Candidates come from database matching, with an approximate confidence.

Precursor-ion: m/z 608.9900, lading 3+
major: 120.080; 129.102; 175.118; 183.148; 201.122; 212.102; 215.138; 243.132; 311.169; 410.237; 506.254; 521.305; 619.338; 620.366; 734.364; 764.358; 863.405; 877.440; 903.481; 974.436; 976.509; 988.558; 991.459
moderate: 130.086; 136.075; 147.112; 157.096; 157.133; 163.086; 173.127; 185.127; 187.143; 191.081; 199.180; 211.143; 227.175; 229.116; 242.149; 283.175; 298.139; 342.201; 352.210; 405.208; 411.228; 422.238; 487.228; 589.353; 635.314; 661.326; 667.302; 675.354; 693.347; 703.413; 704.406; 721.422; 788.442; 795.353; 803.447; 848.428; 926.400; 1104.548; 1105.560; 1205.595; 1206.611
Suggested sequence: PLPNVVTLQQ[Deamidated]DITTER, 0.99
Modifications: deamidation on Q10
Formula: C79H133N21O28
Calculated mass: 1823.9629 Da
Error: -8.1 ppm
Matched intensity: 56%
Source protein: pre-rRNA 2'-O-ribose RNA methyltransferase FTSJ3 (FTSJ3, Q8IY81)
Protein's organism: Homo sapiens
Neutral mass: 1823.948 Da
What each peak is: 173.127 (VT-CO internal); 175.118 (y1); 183.148 (a2); 187.143 (TL-CO internal); 201.122 (VT internal); 211.143 (b2); 212.102 (PN internal); 215.138 (TL internal); 229.116 (DI internal); 242.149 (LQ internal); 311.169 (PNV internal); 405.208 (y3); 410.237 (PNVV internal); 422.238 (b4); 487.228 (y8-H2O 2+); 506.254 (y4); 521.305 (b5); 619.338 (y5); 703.413 (b7-H2O); 721.422 (b7); 734.364 (y6); 863.405 (y7); 974.436 (y8-NH3); 991.459 (y8); 1104.548 (y9); 1105.560 (y9 iso1); 1205.595 (y10)

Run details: Sample source (organism): Homo sapiens. Conditions of this sample: run type: fraction series; strain: HEK293; material: cells; dose: 1 mg peptide; fraction: 01. Digestion: trypsin. Spectra were acquired by HCD fragmentation.